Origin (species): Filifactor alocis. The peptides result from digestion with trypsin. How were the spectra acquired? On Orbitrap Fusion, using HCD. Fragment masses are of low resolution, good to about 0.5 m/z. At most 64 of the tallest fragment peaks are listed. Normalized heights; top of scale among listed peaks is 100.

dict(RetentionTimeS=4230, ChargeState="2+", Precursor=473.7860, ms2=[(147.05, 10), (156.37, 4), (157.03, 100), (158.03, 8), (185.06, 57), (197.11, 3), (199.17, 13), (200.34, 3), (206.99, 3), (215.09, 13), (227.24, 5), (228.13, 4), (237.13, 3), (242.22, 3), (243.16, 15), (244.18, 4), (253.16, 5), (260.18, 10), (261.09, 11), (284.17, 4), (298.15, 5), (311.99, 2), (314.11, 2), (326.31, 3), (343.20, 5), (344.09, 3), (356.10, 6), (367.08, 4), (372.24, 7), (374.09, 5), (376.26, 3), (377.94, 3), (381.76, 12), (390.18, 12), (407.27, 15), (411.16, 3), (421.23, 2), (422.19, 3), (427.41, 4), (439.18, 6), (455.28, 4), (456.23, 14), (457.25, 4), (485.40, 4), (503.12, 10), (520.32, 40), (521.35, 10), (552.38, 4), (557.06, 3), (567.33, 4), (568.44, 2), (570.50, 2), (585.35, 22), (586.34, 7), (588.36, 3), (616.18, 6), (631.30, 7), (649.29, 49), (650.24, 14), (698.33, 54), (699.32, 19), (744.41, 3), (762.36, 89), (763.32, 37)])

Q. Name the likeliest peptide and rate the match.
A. ALLELM(ox)LK (confidence 99%)

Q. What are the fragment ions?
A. {"147.05": "y1", "157.03": "a2", "185.06": "b2", "242.22": "y2-H2O", "243.16": "y2-NH3", "260.18": "y2", "261.09": "y4^2", "298.15": "b3", "381.76": "y6^2", "390.18": "y3-NH3", "407.27": "y3", "520.32": "y4", "521.35": "y4 isotope", "631.30": "y5-H2O", "649.29": "y5", "650.24": "y5 isotope", "744.41": "y6-H2O", "762.36": "y6", "763.32": "y6 isotope"}

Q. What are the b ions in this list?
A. b2 and b3.

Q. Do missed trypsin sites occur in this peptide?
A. The peptide contains none.